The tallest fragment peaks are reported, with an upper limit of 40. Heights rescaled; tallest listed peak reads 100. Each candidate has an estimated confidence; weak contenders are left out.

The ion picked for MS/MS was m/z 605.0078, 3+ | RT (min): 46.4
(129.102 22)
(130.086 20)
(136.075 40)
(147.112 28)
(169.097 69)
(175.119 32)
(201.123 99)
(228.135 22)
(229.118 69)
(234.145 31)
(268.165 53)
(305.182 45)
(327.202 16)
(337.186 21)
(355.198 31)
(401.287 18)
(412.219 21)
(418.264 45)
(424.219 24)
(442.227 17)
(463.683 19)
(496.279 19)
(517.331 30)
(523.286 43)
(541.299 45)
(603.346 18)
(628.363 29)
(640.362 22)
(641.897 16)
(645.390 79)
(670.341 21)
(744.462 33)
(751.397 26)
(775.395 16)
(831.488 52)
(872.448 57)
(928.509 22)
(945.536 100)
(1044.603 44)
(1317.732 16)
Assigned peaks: {"147.112": "y(1) +K", "234.145": "y(2) +S", "305.182": "y(3) +A", "418.264": "y(4) +L", "517.331": "y(5) +V", "645.390": "y(6) +Q", "744.462": "y(7) +V", "831.488": "y(8) +S", "945.536": "y(9) +N", "1044.603": "y(10) +V", "1317.732": "y(13) +SSV", "229.118": "b(2) +VE", "496.279": "b(5) +PAV", "670.341": "b(7) +SS", "129.102": "y(1)-H2O", "130.086": "y(1)-NH3", "628.363": "y(6)-NH3", "928.509": "y(9)-NH3", "751.397": "b(8)-H2O", "201.123": "a(2)", "169.097": "int. PA", "228.135": "int. VQ", "268.165": "int. PAV", "327.202": "int. VQV", "355.198": "int. PAVS", "442.227": "int. PAVSS", "541.299": "int. PAVSSV"}
Possible peptides:
  VEPAVSSVVNSVQVLASK (confidence 99%)
Precursor error: +1.3 ppm
Share of listed intensity explained: 76%
Cleavages seen: 13 of 17
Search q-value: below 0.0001
Order not shown by the fragments: V1-E2, P3-V5

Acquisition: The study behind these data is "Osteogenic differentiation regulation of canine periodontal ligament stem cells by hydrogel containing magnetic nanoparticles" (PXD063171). Species of origin: Canis lupus lupus. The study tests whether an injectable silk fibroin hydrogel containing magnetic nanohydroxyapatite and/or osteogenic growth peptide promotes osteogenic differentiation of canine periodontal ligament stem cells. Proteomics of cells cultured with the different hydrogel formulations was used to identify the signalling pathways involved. Experimental condition: material: periodontal ligament stem cells. Peptides were produced with trypsin as the protease. Measurements were performed with Q Exactive as the instrument.